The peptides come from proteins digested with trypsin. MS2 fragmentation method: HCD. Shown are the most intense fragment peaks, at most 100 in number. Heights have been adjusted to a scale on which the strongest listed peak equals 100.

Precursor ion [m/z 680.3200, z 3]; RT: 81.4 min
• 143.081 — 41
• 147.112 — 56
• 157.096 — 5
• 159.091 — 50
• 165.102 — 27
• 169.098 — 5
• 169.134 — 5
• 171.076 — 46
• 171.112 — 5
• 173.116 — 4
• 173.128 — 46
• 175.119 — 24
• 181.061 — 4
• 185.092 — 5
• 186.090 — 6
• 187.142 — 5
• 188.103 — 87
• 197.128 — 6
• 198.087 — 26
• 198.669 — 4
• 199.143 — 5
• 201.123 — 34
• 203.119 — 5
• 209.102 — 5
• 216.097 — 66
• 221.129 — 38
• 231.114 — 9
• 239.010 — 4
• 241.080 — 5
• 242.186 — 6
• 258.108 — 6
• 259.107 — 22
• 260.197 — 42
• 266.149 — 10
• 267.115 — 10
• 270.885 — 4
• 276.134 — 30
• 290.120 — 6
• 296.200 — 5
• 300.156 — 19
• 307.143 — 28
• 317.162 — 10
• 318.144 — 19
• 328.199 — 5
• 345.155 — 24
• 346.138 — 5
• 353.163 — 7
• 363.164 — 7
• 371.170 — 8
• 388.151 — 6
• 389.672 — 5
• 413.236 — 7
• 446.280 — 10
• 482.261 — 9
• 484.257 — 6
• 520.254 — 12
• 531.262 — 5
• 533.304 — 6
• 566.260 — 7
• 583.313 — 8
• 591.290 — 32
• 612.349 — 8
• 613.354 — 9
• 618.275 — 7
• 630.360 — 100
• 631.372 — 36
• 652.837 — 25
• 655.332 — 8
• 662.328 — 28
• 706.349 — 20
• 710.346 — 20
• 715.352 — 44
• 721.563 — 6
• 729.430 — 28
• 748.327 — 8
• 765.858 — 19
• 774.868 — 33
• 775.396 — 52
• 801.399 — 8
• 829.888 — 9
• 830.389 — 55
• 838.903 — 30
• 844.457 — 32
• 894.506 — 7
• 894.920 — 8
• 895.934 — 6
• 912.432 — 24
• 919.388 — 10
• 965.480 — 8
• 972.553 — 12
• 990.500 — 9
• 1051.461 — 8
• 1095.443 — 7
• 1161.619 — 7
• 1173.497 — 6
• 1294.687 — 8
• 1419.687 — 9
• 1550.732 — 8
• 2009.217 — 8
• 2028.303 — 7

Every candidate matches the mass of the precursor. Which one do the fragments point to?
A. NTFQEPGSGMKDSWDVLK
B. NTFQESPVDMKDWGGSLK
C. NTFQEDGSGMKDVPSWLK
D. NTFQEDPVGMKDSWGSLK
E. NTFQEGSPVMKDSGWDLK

C: NTFQEDGSGMKDVPSWLK.

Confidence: 0.99
Annotated peaks:
147.112	y1
157.096	internal-PS-CO
159.091	imm(W)
169.134	internal-VP-CO
185.092	internal-PS
188.103	a2
197.128	internal-VP
198.087	b2-H2O
216.097	b2
242.186	y2-H2O
258.108	internal-QE
260.197	y2
276.134	internal-FQ
317.162	internal-GMK
345.155	b3-H2O
346.138	b3-NH3
363.164	b3
371.170	internal-PSW
446.280	y3
484.257	internal-PSWL
533.304	y4
612.349	y5-H2O
630.360	y5
652.837	y12++
710.346	y13++
729.430	y6
765.858	y14-H2O++
774.868	y14++
829.888	y15-H2O++
830.389	y15-NH3++
838.903	y15++
844.457	y7
912.432	y16++
972.553	y8
1419.687	y13